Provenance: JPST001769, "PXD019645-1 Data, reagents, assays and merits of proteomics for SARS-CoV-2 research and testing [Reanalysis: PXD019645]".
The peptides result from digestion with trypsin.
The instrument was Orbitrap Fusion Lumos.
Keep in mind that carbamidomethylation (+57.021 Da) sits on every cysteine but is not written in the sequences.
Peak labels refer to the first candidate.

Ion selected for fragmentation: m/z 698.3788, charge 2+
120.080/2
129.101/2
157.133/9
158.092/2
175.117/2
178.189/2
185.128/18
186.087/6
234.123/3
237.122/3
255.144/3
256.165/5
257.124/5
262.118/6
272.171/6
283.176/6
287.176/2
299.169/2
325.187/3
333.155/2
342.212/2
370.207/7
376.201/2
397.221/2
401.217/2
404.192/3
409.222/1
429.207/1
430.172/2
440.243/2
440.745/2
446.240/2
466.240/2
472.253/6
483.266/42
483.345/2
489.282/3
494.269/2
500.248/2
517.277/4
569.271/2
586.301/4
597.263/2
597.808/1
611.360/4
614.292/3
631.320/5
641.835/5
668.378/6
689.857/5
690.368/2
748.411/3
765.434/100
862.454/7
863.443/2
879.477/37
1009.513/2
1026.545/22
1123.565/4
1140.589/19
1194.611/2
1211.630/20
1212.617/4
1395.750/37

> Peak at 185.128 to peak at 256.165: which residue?
Peak-to-peak difference 71.037; matches alanine (A), residue mass 71.037.

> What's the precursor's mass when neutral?
It comes to 1394.743 Da, via (m/z − 1.00728) × 2.

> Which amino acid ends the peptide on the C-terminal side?
R, that is, arginine.

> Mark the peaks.
175.117  y1 +R
272.171  y2 +P
483.266  y4 +PN
611.360  y5 +K
668.378  y6 +G
765.434  y7 +P
879.477  y8 +N
440.243  y8++
1026.545  y9 +F
1140.589  y10 +N
1211.630  y11 +A
641.835  y12++ +A
185.128  b2 +LA
256.165  b3 +A
370.207  b4 +N
517.277  b5 +F
631.320  b6 +N
158.092  y1-NH3
255.144  y2-NH3
466.240  y4-NH3
748.411  y7-NH3
862.454  y8-NH3
1009.513  y9-NH3
1123.565  y10-NH3
597.808  y11-NH3++
500.248  b5-NH3
614.292  b6-NH3
157.133  a2
342.212  a4
489.282  a5
689.857  prec-NH3++
1395.750  prec
186.087  int(AN)
234.123  int(NF-CO)
257.124  int(AAN)
262.118  int(NF)
283.176  int(PGK)
333.155  int(ANF)
397.221  int(NPGK)
404.192  int(AANF)
494.269  int(PGKPN)
120.080  immonium F
440.745  y8++ isotope

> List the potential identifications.
1. LAANFNPGKPNPR: secure, 99%

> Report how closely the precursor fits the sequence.
+0.8 ppm, based on a calculated m/z of 698.3782.

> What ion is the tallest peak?
m/z 765.434 is assigned as y7, that is, the last 7 residues (PGKPNPR), charge 1+.

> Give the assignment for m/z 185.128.
That peak, m/z 185.128, is b2: the first 2 residues (LA), charge 1+.

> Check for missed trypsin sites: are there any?
None present.